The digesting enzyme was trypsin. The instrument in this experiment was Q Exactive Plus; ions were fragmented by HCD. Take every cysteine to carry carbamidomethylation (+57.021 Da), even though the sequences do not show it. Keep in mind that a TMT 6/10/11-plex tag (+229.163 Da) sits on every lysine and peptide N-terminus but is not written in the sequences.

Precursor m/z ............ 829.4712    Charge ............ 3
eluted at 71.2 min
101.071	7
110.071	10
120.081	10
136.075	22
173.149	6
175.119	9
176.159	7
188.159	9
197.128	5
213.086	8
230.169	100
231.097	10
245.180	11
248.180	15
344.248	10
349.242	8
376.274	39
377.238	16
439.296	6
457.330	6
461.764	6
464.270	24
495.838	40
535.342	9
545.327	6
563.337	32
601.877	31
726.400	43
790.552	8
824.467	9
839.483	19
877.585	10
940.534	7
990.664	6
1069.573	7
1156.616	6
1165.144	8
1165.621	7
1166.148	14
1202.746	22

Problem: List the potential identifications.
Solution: FSVYITESQPDLSGKK (99%)

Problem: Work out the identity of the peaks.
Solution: {"immonium Q": 101.071, "immonium F": 120.081, "immonium Y": 136.075, "PD internal": 213.086, "tag ion": 230.169, "TE internal": 231.097, "a1+": 349.242, "y1+": 376.274, "b1+": 377.238, "y4++": 439.296, "b2+": 464.270, "y5++": 495.838, "a3+": 535.342, "b3-H2O+": 545.327, "b3+": 563.337, "y7++": 601.877, "b4+": 726.400, "y3+": 790.552, "y11++": 824.467, "b5+": 839.483, "y4+": 877.585, "b6+": 940.534, "y5+": 990.664, "b7+": 1069.573, "y7+": 1202.746}

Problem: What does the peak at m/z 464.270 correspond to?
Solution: m/z 464.270 is due to b2+, that is, the first 2 residues (FS), charge 1+.

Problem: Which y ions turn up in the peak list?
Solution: y1, y3, y4, y5, y7 and y11.